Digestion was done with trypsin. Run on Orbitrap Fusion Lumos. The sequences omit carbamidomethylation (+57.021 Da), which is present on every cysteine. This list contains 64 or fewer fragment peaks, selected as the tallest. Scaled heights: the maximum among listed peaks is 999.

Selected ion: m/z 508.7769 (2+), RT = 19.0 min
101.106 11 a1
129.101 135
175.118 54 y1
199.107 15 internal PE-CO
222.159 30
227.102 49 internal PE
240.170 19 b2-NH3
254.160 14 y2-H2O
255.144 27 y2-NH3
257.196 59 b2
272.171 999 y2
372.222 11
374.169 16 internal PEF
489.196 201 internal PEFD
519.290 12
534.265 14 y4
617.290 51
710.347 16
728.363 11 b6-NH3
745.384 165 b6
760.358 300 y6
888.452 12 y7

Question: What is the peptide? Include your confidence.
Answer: KKPEFDPR
Match confidence: very strong

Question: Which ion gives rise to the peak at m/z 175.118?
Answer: m/z 175.118 is y1: the last residue (R), charge 1+.